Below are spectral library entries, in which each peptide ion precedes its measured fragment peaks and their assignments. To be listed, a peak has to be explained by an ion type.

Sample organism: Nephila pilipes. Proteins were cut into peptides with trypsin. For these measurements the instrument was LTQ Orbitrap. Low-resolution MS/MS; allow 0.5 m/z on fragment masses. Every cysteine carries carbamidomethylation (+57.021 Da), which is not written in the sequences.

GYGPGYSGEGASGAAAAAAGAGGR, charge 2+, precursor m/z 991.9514
417.27 11 y(5)
488.28 14 y(6)
559.29 23 y(7)
577.40 14 b(6)-H2O
630.48 19 y(8)
664.36 8 b(7)-H2O
701.45 22 y(9)
772.37 14 y(10)
843.35 15 y(11)
850.44 15 b(9)-H2O
853.42 56 y(21)²⁺
873.03 11 y(22)-H2O²⁺
881.93 100 y(22)²⁺
900.56 19 y(12)
978.39 10 b(11)-H2O
982.88 9 parent-H2O²⁺
1058.62 6 y(14)
1065.56 8 b(12)-H2O
1083.32 6 b(12)
1115.72 27 y(15)
1193.42 5 b(14)-H2O
1264.50 7 b(15)-H2O
1282.34 7 b(15)
1301.62 18 y(17)
1335.62 8 b(16)-H2O
1353.52 6 b(16)
1388.60 36 y(18)
1406.49 9 b(17)-H2O
1424.42 10 b(17)
1477.50 8 b(18)-H2O
1495.41 9 b(18)
1548.59 9 b(19)-H2O
1566.43 9 b(19)
1694.73 9 b(21)
Match confidence: very high, 99%

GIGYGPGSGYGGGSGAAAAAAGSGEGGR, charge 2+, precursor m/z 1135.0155
475.25 8 y(5)
619.31 43 y(7)
671.34 13 b(8)-H2O
690.28 47 y(8)
761.39 50 y(9)
832.39 46 y(10)
891.41 18 b(10)-H2O
903.34 34 y(11)
911.67 73 y(23)²⁺
931.12 17 y(24)-H2O²⁺
939.87 48 y(24)²⁺
974.42 25 y(12)
1021.67 20 y(25)²⁺
1045.57 12 y(13)
1050.17 100 y(26)²⁺
1102.55 22 y(14)
1189.57 12 y(15)
1246.49 15 y(16)
1277.47 14 b(16)-H2O
1295.40 8 b(16)
1303.66 16 y(17)
1348.53 19 b(17)-H2O
1360.61 48 y(18)
1366.42 14 b(17)
1419.49 17 b(18)-H2O
1490.52 22 b(19)-H2O
1508.46 21 b(19)
1523.68 17 y(19)
1561.51 22 b(20)-H2O
1579.55 60 b(20)
1650.53 29 b(21) or y(21)-NH3
1667.72 17 y(21)
1980.66 11 b(25)
2080.79 19 y(26)-H2O
Match confidence: very high, 99%